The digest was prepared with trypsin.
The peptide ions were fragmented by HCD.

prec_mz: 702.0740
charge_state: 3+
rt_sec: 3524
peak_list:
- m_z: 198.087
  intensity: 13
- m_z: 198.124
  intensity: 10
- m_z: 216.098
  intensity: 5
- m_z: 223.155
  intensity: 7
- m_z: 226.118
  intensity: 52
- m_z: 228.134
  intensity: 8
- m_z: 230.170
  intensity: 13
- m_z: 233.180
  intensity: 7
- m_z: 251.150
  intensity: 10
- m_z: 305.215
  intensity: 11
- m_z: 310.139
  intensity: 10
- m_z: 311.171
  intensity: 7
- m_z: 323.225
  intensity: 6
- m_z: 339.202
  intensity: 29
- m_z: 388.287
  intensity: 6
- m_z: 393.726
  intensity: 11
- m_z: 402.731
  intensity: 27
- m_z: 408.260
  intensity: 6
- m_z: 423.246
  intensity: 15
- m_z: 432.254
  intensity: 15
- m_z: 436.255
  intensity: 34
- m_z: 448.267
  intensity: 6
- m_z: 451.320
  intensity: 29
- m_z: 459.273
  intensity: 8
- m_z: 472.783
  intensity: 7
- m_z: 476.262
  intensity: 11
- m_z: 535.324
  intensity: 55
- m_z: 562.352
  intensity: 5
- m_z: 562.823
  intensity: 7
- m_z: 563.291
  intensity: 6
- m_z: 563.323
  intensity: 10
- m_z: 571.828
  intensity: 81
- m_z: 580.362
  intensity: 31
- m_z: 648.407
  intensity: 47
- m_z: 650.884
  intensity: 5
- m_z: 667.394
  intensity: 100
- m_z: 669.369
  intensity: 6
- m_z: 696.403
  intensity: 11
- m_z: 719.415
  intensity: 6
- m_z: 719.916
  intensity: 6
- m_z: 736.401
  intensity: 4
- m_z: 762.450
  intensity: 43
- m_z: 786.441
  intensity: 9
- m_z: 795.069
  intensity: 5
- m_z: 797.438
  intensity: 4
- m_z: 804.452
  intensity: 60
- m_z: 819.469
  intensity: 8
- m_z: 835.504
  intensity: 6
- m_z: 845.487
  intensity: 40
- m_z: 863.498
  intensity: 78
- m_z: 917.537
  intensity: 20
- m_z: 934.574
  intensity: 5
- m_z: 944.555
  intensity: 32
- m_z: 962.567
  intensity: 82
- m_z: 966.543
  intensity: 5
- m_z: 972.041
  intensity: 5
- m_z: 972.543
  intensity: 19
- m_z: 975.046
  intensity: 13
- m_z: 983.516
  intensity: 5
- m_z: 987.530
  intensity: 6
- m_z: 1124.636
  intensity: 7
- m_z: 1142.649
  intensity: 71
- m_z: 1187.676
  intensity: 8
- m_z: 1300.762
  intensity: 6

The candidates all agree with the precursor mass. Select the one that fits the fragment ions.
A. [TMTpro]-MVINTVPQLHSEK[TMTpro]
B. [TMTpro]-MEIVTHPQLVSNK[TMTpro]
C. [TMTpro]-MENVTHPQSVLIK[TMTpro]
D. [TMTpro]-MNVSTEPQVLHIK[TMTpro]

A fits best. Per candidate, the matched b and y ions number 18 for A, 2 for B, 2 for C and 3 for D.

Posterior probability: 0.99
Annotated peaks: 451.320 is y1+; 580.362 is y2+; 667.394 is y3+; 804.452 is y4+; 402.731 is y4++; 917.537 is y5+; 459.273 is y5++; 1142.649 is y7+; 571.828 is y7++; 436.255 is b1+; 535.324 is b2+; 648.407 is b3+; 762.450 is b4+; 863.498 is b5+; 962.567 is b6+; 1187.676 is b8+; 1300.762 is b9+; 719.415 is b10++; 562.352 is y2-H2O+; 786.441 is y4-H2O+; 393.726 is y4-H2O++; 1124.636 is y7-H2O+; 562.823 is y7-H2O++; 845.487 is b5-H2O+; 944.555 is b6-H2O+; 408.260 is a1+; 835.504 is a5+; 934.574 is a6+; 696.403 is precursor-NH3+++; 198.087 is int. NT-H2O; 198.124 is int. PQ-CO; 216.098 is int. NT; 223.155 is int. LH-CO; 226.118 is int. PQ; 228.134 is int. IN; 251.150 is int. LH; 339.202 is int. PQL; 476.262 is int. PQLH; 563.291 is int. PQLHS; 305.215 is tag ion; 719.916 is b10++ M+1